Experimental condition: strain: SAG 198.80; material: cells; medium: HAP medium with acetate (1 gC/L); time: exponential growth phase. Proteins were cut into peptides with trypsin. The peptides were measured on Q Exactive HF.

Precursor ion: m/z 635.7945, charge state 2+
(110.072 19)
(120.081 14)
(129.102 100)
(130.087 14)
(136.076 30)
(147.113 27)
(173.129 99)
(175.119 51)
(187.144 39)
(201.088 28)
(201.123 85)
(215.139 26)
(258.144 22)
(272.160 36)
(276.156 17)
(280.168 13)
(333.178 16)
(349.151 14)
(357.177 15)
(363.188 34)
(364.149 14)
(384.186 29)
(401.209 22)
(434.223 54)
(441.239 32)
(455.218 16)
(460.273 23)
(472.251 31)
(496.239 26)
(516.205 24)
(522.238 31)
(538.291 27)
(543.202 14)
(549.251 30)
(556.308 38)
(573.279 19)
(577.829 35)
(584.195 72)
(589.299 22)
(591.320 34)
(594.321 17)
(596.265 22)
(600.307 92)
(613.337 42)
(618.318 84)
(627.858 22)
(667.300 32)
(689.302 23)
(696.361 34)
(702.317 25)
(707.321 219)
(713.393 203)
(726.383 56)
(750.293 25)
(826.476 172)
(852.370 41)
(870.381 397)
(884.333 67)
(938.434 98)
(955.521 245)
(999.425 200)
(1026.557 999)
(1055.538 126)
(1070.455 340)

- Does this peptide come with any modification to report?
  Modifications to report: none.

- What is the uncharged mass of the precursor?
  In daltons, 1269.574, from (m/z − 1.00728) × 2.

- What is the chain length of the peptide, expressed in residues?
  The peptide has 12 residues.

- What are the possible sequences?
    SLAEYASDASEK - near certain

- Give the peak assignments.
  147.113	y1
276.156	y2
363.188	y3
434.223	y4
549.251	y5
707.321	y7
870.381	y8
999.425	y9
1070.455	y10
201.123	b2
272.160	b3
401.209	b4
129.102	y1-H2O
130.087	y1-NH3
258.144	y2-H2O
689.302	y7-H2O
852.370	y8-H2O
173.129	a2
364.149	AEY internal
136.076	immonium Y
Likely interfering peptide: LKAEIIQAPER [z=2] - y1 175.119, y4 472.251, y5 600.307, y6 713.393, y7 826.476, y8 955.521, y9 1026.557